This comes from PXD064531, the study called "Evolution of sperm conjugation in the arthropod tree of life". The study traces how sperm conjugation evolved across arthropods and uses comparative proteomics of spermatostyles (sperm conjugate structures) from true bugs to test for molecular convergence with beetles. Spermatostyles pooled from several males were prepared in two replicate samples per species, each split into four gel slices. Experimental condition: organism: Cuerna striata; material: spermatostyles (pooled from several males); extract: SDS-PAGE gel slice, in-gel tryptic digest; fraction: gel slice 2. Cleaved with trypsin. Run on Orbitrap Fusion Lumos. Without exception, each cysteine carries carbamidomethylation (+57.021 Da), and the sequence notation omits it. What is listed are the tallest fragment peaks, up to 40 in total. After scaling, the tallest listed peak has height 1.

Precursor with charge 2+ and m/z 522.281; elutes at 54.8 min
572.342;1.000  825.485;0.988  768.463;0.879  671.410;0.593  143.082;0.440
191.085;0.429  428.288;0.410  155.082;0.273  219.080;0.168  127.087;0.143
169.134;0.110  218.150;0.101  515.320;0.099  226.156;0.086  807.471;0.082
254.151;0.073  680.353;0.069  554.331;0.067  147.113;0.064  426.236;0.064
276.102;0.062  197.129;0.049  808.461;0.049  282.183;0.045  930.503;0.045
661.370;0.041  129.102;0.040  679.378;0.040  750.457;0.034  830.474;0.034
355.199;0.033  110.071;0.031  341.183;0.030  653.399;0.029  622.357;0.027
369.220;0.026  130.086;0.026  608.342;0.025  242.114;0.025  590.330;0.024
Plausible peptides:
1. SMGPVGSPLAK [near certain]
Molecular formula: C45H78N12O14S | Neutral mass: 1042.547 Da | Termini: one end was not made by the enzyme | Residues whose order the peaks leave open: S1-M2, P8-L9
Ions assigned: y1+ at 147.11, y2+ at 218.15, y4+ at 428.29, y5+ at 515.32, y6+ at 572.34, y7+ at 671.41, y8+ at 768.46, y9+ at 825.49, b2+ at 219.08, b3+ at 276.10, y1-H2O+ at 129.10, y1-NH3+ at 130.09, y6-H2O+ at 554.33, y7-H2O+ at 653.40, y8-H2O+ at 750.46, y9-H2O+ at 807.47, y9-NH3+ at 808.46, a2+ at 191.09, internal GP-CO at 127.09, internal GP at 155.08, internal PV-CO at 169.13, internal PV at 197.13, internal GSP at 242.11, internal GPV at 254.15, internal PLA at 282.18, internal PVGS at 341.18, internal GSPL at 355.20